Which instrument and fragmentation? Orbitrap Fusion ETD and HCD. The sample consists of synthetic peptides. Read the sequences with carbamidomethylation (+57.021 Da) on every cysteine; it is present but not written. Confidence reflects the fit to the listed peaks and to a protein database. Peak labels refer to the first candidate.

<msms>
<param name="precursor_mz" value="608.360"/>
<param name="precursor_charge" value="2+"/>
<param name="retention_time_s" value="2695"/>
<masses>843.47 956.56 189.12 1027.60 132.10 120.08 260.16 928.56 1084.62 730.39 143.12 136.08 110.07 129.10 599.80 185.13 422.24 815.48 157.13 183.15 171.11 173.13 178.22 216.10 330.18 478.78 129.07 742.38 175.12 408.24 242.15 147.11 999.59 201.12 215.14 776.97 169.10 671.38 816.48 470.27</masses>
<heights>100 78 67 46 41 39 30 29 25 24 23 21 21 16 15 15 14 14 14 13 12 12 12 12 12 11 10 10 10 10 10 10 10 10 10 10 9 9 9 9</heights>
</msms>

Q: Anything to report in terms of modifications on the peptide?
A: No, none to report.

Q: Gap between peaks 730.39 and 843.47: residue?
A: The observed gap, 113.08, agrees with the residue mass of leucine or isoleucine (L/I), 113.08.

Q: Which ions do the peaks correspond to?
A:
* 132.10 = y1+ +L
* 189.12 = y2+ +G
* 260.16 = y3+ +A
* 185.13 = b2+ +LA
* 470.27 = b4+ +ER
* 730.39 = b6+ +PY
* 843.47 = b7+ +I
* 422.24 = b7++
* 956.56 = b8+ +I
* 478.78 = b8++
* 1027.60 = b9+ +A
* 1084.62 = b10+ +G
* 171.11 = y2-H2O+
* 242.15 = y3-H2O+
* 157.13 = a2+
* 815.48 = a7+
* 928.56 = a8+
* 999.59 = a9+
* 129.07 = AG internal
* 136.08 = Imm-Y
* 816.48 = a7+ isotope

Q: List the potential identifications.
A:
- LAERPYIIAGL | 0.99

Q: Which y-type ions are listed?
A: y1, y2 and y3.

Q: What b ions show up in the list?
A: b2, b4, b6, b7, b8, b9 and b10.

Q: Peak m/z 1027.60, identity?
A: The peak at m/z 1027.60 belongs to b9+, i.e. the first 9 residues (LAERPYIIA), charge 1+.

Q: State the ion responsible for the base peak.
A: m/z 843.47 is identified as b7+, representing the first 7 residues (LAERPYI), charge 1+.